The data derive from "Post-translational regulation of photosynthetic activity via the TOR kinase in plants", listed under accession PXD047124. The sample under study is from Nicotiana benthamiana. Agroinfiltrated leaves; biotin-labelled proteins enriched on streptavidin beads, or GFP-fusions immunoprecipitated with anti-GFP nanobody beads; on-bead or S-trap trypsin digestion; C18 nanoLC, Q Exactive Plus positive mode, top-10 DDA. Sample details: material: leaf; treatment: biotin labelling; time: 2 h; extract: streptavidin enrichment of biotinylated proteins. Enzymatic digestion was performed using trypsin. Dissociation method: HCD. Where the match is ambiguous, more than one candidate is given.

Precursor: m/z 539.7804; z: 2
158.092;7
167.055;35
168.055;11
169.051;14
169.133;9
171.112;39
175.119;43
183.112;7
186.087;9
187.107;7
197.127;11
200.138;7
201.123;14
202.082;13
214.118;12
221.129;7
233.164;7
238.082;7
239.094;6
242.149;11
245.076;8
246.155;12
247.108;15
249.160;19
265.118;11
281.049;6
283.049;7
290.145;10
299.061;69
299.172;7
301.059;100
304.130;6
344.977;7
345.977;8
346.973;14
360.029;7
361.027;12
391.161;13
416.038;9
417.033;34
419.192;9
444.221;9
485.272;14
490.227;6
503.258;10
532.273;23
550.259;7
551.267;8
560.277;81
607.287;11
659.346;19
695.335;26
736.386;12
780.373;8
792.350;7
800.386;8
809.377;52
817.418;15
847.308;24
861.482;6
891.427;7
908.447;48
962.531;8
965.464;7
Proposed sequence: AVVNYIEDR, probability 99%
Molecular formula: C47H75N13O16
Theoretical neutral mass: 1077.5455 Da
Matched intensity: 25%
Backbone bonds with an ion: 7 of 8
Measured neutral mass: 1077.546 Da
Residues the ladder does not order: A1-V2
Peak labels:
mz,ion
158.092,y1-NH3+
171.112,b2+
175.119,y1+
290.145,y2+
419.192,y3+
532.273,y4+
695.335,y5+
792.350,y6-NH3+
809.377,y6+
891.427,y7-NH3+
908.447,y7+